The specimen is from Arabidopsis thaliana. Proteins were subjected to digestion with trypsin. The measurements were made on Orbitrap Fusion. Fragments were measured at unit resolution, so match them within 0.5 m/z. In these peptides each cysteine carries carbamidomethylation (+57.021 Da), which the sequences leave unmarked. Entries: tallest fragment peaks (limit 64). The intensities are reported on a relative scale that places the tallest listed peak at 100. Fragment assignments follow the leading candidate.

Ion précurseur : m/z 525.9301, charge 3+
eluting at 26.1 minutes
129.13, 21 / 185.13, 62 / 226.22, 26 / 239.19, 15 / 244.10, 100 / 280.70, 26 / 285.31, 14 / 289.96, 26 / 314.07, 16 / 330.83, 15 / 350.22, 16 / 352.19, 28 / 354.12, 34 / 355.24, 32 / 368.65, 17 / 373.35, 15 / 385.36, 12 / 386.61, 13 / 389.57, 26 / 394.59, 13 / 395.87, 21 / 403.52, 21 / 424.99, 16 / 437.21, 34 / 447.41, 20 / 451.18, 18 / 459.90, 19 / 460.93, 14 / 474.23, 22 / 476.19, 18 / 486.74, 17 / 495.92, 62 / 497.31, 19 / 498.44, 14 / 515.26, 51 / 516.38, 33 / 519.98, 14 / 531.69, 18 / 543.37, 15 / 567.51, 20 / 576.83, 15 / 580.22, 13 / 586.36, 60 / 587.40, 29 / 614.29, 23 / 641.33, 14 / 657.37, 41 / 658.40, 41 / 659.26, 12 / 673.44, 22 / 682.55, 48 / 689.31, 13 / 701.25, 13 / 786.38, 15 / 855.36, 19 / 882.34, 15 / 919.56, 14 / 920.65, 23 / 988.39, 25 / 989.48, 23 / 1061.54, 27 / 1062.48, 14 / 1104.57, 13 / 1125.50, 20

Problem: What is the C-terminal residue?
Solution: It is lysine (K).

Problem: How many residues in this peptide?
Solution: Peptide length = 15 residues.

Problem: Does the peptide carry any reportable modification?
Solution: No reportable modification.

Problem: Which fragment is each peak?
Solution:
244.10 y2 +PK
373.35 y3 +E
515.26 y5 +AA
586.36 y6 +A
657.37 y7 +A
786.38 y8 +E
437.21 y9²⁺ +S
988.39 y10 +D
1125.50 y11 +H
682.55 y13²⁺ +HT
350.22 b3 +IVH
352.19 b6²⁺ +THD
395.87 b7²⁺ +S
919.56 b8 +E
495.92 b9²⁺ +A
1061.54 b10 +A
129.13 y1-H2O
497.31 y5-H2O
673.44 y13-H2O²⁺
185.13 a2
226.22 b4²⁺ or y2-H2O
451.18 b4 or b8-H2O²⁺
519.98 prec-H2O³⁺
587.40 y6 isotope
1062.48 b10 isotope

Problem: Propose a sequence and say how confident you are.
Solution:
1. IVHTHDSEAAAAEPK [0.99]

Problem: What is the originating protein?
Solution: CRS2-associated factor 1, chloroplastic (At2g20020, Q9SL79), residues 67 to 81 (not unique: other genes encoding it, 1).

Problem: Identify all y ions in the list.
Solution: y2, y3, y5, y6, y7, y8, y9, y10, y11 and y13.

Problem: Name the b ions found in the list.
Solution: b3, b6, b7, b8, b9 and b10.

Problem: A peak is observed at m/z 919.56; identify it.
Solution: m/z 919.56 is identified as b8, representing the first 8 residues (IVHTHDSE), charge 1+.